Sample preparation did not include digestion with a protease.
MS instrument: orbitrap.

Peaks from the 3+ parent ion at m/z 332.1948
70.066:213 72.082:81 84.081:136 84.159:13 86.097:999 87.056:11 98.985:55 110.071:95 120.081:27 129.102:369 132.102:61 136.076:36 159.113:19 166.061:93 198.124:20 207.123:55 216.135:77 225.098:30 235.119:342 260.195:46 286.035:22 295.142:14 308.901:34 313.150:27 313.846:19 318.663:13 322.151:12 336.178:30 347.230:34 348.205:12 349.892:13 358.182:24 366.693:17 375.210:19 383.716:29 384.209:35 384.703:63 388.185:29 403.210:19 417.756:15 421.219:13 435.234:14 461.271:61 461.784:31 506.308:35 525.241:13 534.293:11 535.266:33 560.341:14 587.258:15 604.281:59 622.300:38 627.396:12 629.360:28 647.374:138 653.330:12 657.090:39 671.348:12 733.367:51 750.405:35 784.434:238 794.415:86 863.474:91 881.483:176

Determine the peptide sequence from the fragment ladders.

Since the precursor at m/z 332.1948 has charge 3+, its neutral mass is 993.563 Da.

y ions read from the C-terminal end; the starting point is water plus a proton (19.018):
y1 132.102: +113.084 = L/I
y2 260.195: +128.093 = K
y3 347.230: +87.035 = S
y4 461.271: +114.041 = N
y5 560.341: +99.070 = V
y6 647.374: +87.033 = S
y7 784.434: +137.060 = H
y8 881.483: +97.049 = P
Gap between the last y ion and the whole peptide (MH+): 113.09 = L/I

b series (read from the N-terminus; start 1.007, a proton):
b ion 348.205: +347.198 = residues not identified by this step
b ion 435.234: +87.029 = S
b ion 863.474: +428.240 = residues not identified by this step
Taking water and the last b ion from MH+ leaves 113.09 = L/I

The peptide assignment is LPHSVNSKL, for which the calculated mass is 993.561 Da. The mass differences alone cannot distinguish L from I.

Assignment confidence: almost certain, 99%
Identified fragments: y1 at 132.102, y2 at 260.195, y3 at 347.230, y4 at 461.271, y5 at 560.341, y6 at 647.374, y7 at 784.434, y8 at 881.483, b3 at 348.205, b4 at 435.234, b8 at 863.474, y6-H2O at 629.360, y7-H2O^2 at 383.716, y7-NH3^2 at 384.209, internal-SK-H2O at 198.124, internal-PH-CO at 207.123, internal-SK at 216.135, internal-HS at 225.098, internal-PH at 235.119, internal-PHS at 322.151, internal-SVNS at 388.185, internal-PHSV at 421.219, internal-PHSVN at 535.266, imm(P) at 70.066, imm(V) at 72.082, imm(K-NH3) at 84.081, imm(L/I) at 86.097, imm(N) at 87.056, imm(H) at 110.071